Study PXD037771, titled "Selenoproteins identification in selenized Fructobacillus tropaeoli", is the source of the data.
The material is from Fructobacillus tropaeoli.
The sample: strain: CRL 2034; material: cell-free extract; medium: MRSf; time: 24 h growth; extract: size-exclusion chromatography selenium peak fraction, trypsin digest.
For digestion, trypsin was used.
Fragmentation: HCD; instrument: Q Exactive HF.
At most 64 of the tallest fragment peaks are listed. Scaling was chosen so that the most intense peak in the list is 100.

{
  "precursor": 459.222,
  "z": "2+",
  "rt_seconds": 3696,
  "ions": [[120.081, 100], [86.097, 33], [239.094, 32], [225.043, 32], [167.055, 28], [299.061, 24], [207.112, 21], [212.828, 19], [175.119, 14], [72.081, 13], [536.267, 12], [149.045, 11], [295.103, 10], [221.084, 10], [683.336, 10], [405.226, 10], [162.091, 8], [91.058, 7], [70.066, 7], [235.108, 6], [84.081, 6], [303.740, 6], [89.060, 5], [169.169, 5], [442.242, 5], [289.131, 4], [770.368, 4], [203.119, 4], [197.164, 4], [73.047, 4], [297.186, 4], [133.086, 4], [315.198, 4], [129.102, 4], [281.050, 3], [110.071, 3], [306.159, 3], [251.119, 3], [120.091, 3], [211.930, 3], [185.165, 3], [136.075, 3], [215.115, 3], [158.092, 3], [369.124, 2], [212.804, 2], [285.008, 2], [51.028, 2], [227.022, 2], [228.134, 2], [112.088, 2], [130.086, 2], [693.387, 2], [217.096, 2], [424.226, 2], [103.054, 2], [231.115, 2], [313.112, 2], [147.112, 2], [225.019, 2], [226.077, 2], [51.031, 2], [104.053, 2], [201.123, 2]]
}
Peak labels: 175.119: y1, 306.159: y2, 405.226: y3, 536.267: y4, 683.336: y5, 770.368: y6, 235.108: b2, 158.092: y1-NH3, 289.131: y2-NH3, 217.096: b2-H2O, 207.112: a2, 72.081: imm(V), 104.053: imm(M), 112.088: imm(R-NH3), 120.081: imm(F)
Rank 1: FSFMVMR
ID confidence: very high, 99%
Modifications: none; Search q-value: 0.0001; Observed mass: 916.429 Da; Order not shown by the fragments: none